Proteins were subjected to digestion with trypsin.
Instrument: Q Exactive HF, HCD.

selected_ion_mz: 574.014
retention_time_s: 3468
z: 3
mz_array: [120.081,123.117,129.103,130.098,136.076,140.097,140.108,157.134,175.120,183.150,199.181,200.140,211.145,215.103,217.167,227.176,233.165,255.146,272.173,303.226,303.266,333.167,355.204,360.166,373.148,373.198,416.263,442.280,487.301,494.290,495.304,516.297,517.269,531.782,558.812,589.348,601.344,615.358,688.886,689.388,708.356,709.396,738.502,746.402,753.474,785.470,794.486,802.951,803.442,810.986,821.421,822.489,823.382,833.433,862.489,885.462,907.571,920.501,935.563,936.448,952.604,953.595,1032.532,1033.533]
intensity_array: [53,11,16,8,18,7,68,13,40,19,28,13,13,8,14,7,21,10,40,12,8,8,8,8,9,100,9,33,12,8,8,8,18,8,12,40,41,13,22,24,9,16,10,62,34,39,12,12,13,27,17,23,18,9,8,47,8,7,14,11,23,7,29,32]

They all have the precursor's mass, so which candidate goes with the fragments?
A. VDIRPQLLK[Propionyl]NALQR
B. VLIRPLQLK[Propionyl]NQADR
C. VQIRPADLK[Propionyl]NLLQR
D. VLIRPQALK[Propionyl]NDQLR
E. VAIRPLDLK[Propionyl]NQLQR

Option A: VDIRPQLLK[Propionyl]NALQR.

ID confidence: 90%
Assignments:
y1: 175.120
y3: 416.263
y4: 487.301
y5: 601.344
y6: 785.470
y12 2+: 753.474
y13 2+: 810.986
b2: 215.103
b6: 709.396
b6 2+: 355.204
b7: 822.489
b8: 935.563
a8: 907.571
internal IRPQ: 495.304